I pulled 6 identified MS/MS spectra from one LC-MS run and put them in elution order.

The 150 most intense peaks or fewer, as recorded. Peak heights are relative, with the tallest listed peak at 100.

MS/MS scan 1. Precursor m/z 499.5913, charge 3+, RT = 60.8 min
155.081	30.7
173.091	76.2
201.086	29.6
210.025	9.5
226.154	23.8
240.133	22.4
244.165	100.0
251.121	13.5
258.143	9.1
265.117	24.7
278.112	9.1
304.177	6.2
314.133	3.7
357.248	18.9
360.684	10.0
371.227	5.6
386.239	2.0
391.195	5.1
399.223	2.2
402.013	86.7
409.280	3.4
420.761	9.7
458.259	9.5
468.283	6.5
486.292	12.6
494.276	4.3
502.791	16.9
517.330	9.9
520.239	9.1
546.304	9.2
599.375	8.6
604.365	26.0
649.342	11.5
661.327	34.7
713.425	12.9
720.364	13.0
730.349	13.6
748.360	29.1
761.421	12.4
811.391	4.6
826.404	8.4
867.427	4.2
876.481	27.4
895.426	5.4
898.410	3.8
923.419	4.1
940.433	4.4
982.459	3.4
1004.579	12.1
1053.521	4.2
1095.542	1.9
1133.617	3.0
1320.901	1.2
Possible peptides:
  AEYEKYNIELPK (confidence 0.99)
Formula: C69H105N15O22
Cleavages seen: 9 of 11
Source protein: Apolipoprotein B-100 (LOC106571178, A0A1S3M854)
Peak identities: 173.091 a2+; 201.086 b2+; 226.154 y2-H2O+; 240.133 internal-EK-H2O; 244.165 y2+; 258.143 internal-EK; 278.112 internal-YN; 357.248 y3+; 391.195 internal-YNI; 468.283 y4-H2O+; 486.292 y4+; 494.276 y8-NH3++; 502.791 y8++; 520.239 internal-YNIE; 599.375 y5+; 713.425 y6+; 876.481 y7+; 1004.579 y8+; 1133.617 y9+

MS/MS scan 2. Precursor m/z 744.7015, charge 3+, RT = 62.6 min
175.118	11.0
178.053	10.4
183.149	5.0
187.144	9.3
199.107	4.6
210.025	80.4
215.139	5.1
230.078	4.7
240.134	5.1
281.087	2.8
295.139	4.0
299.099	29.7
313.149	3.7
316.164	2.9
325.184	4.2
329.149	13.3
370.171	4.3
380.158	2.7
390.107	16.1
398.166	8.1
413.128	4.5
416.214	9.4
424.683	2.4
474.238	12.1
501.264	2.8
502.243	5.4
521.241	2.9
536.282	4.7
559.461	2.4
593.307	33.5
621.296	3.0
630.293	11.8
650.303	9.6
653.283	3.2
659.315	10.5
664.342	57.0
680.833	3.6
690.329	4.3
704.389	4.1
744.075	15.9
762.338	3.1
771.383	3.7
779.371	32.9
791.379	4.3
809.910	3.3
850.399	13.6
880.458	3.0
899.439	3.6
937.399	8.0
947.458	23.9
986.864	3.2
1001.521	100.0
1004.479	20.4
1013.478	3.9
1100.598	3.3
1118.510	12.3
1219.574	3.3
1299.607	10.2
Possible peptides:
  LTTSNTGLGAPTNGPADAGPYTR (confidence 0.99)
Formula: C94H150N28O35
Cleavages seen: 11 of 22
Source protein: chitinase (chia.1, A0A1S3P6P2)
Peak identities: 175.118 y1+; 187.144 a2+; 199.107 internal-PT; 215.139 b2+; 295.139 internal-PTN-H2O; 313.149 internal-PTN; 370.171 internal-PTNG; 474.238 y9++; 536.282 y4+; 593.307 y5+; 650.303 y13-NH3++; 664.342 y6+; 762.338 y7-NH3+; 771.383 b8-NH3+; 779.371 y7+; 850.399 y8+; 899.439 b10-NH3+; 947.458 y9+; 1004.479 y10+; 1118.510 y11+; 1219.574 y12+; 1299.607 y13-NH3+

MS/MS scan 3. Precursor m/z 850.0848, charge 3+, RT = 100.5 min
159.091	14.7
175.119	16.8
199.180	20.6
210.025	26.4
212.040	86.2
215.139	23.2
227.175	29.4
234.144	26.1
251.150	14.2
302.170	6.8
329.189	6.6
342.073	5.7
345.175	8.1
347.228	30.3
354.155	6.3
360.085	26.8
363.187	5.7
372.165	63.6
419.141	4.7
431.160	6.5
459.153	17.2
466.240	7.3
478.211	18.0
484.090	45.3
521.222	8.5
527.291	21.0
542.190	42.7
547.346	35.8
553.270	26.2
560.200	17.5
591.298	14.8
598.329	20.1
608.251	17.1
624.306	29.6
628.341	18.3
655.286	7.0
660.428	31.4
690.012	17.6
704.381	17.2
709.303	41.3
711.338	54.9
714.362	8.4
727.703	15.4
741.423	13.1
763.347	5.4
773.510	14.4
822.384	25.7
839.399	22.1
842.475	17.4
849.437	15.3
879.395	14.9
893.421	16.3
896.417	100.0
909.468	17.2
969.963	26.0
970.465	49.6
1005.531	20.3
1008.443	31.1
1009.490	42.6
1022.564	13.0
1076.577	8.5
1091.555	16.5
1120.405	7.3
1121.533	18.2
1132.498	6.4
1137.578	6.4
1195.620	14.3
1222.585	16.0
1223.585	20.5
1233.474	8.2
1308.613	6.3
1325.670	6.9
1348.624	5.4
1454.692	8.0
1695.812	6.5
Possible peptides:
  LLLDPNNELSMNGQLGQSASAGYR (confidence 0.99)
Formula: C107H174N32O38S
Cleavages seen: 11 of 23
Source protein: Inter-alpha-trypsin inhibitor heavy chain H3 isoform X1 (LOC106565161, A0A1S3L906)
Peak identities: 175.119 y1+; 199.180 a2+; 227.175 b2+; 466.240 y4+; 553.270 y5+; 624.306 y6+; 711.338 y7+; 839.399 y8+; 879.395 y9-NH3+; 896.417 y9+; 909.468 b8+; 1005.531 b9-NH3+; 1009.490 y10+; 1091.555 b10-H2O+; 1223.585 b11-NH3+; 1308.613 y13+
Probable second peptide in the scan: C(cam)SEVTLDAITSDDSGK (2+), giving 521.222 y5+; 608.251 y6+; 822.384 y8+; 893.421 y9+; 1008.443 y10+; 1121.533 y11+

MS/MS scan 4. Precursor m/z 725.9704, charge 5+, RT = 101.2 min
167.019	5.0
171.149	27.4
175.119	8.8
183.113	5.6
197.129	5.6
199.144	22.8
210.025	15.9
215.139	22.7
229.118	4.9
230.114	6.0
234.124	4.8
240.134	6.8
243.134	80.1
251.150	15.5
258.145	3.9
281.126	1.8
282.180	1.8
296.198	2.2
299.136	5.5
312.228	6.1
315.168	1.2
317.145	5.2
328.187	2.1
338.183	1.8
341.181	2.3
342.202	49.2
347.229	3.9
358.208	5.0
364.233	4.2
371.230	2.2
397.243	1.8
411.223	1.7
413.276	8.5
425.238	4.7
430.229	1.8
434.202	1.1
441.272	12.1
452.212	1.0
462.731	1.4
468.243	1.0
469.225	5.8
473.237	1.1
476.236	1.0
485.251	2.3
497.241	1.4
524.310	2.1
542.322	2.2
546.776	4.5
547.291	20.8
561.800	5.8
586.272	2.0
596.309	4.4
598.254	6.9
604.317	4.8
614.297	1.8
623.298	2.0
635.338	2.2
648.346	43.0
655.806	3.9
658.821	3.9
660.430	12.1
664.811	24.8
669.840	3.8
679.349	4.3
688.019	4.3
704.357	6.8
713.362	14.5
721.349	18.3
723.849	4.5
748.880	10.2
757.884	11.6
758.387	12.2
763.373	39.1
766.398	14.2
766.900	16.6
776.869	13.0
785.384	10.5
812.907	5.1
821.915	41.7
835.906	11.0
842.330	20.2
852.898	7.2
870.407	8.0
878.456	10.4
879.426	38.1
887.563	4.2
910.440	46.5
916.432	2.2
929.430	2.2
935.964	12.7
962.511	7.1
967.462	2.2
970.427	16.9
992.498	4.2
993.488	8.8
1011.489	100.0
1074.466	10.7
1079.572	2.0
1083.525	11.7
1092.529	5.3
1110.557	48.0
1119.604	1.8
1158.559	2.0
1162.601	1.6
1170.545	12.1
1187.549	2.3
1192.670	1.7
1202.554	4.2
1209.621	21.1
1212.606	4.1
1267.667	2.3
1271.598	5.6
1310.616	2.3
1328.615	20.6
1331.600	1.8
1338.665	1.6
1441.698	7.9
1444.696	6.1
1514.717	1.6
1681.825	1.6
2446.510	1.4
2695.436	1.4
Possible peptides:
  VVLEKPFGHDFSSAQLLSTQLGTSLKDEEMYR (confidence 0.99)
Formula: C161H253N41O52S
Cleavages seen: 21 of 31
Source protein: GDH/6PGL endoplasmic bifunctional protein (LOC106582765, A0A1S3P282)
Peak identities: 171.149 a2+; 175.119 y1+; 199.144 b2+; 299.136 internal-STQ-H2O; 312.228 b3+; 317.145 internal-STQ; 338.183 y2+; 371.230 internal-LEK; 413.276 a4+; 430.229 internal-LSTQ; 441.272 b4+; 469.225 y3+; 561.800 b10++; 635.338 b11++; 655.806 y11-H2O++; 664.811 y11++; 669.840 b12-H2O++; 713.362 b13-H2O++; 721.349 y12++; 748.880 b14-H2O++; 757.884 b14++; 758.387 b14++ isotope; 776.869 y13-NH3++; 785.384 y13++; 812.907 b15-H2O++; 821.915 b15++; 835.906 y14++; 842.330 y6+; 878.456 b16++; 879.426 y15++; 935.964 y16++; 970.427 y7+; 992.498 y17++; 1083.525 y8+; 1170.545 y9+; 1271.598 y10+; 1310.616 y11-H2O+; 1328.615 y11+; 1441.698 y12+
Probable second peptide in the scan: LEVVTFDTPFAGR (2+), giving 243.134 b2+; 342.202 b3+; 542.322 b5+; 648.346 y6+; 763.373 y7+; 910.440 y8+; 1011.489 y9+; 1110.557 y10+; 1209.621 y11+; 1338.665 y12+

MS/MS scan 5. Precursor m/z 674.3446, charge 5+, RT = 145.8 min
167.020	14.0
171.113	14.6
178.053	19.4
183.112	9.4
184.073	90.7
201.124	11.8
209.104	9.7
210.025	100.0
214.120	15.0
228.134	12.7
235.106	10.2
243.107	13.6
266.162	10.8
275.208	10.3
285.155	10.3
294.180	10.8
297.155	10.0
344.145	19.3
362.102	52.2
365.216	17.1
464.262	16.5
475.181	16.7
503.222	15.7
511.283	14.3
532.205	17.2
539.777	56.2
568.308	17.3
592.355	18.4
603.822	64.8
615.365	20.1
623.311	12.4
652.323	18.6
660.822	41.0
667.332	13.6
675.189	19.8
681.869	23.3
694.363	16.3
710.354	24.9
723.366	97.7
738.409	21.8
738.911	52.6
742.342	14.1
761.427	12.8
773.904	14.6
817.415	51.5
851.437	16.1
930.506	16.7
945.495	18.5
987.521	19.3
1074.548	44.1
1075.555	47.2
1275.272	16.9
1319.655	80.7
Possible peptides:
  KHGGVIMGAIGNAVGLMDDLVGGMSGLSDLHAFK (confidence 0.90)
Formula: C146H239N41O44S3
Cleavages seen: 16 of 33
Source protein: Hemoglobin subunit alpha (hba, P11251)
Peak identities: 183.112 y3++; 214.120 internal-GGV; 228.134 internal-AVG; 243.107 internal-GNA; 266.162 b2+; 285.155 internal-IGN; 294.180 y2+; 344.145 internal-DDL; 362.102 internal-MDD; 365.216 y3+; 475.181 internal-LMDD; 511.283 b11++; 568.308 b12++; 592.355 b6+; 603.822 b13++; 615.365 y5+; 623.311 y12-NH3++; 681.869 b15++; 738.409 b16++; 817.415 y7+; 851.437 b9+; 930.506 y8+; 987.521 y9+; 1074.548 y10+; 1075.555 y10+ isotope; 1319.655 y13+

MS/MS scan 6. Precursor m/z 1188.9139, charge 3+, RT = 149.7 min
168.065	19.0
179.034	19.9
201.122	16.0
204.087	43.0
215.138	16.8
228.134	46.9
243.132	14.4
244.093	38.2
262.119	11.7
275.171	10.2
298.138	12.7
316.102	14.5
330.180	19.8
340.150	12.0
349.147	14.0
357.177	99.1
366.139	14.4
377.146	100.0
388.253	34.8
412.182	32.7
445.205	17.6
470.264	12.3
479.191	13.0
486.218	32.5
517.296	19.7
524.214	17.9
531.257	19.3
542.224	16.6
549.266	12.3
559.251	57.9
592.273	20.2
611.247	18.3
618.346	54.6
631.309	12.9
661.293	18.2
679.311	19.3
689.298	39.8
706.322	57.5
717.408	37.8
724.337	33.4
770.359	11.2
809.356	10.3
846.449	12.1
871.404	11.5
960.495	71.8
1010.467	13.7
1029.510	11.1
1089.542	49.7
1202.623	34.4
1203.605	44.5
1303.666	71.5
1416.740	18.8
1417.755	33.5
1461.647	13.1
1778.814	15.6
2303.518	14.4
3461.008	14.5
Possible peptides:
  INELEGNSEGSDDSKIVVMMITLENEVTELQK (confidence 0.90)
Formula: C149H250N38O58S2
Cleavages seen: 15 of 31
Source protein: Leucine-rich repeat-containing protein DDB_G0290503 isoform X1 (LOC106569441, A0ABM3CUI0)
Peak identities: 228.134 b2+; 275.171 y2+; 340.150 b3-NH3+; 357.177 b3+; 388.253 y3+; 470.264 b4+; 486.218 internal-NELE; 517.296 y4+; 618.346 y5+; 717.408 y6+; 770.359 b7+; 846.449 y7+; 960.495 y8+; 1089.542 y9+; 1202.623 y10+; 1303.666 y11+; 1416.740 y12+

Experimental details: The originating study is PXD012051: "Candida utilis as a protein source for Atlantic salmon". The sample originates from Salmo salar. Atlantic salmon were fed a fishmeal control diet or diets with soybean meal and/or Candida utilis yeast to study distal intestine responses and plasma proteome changes. Plasma from four fish per diet (fishmeal, soybean meal, soybean meal plus 200 g/kg C. utilis, fishmeal plus 200 g/kg C. utilis) was sampled after 30 days of feeding and analysed by label-free proteomics. Sample details: material: blood plasma. Proteins were subjected to digestion with trypsin. The mass spectrometer was Q Exactive.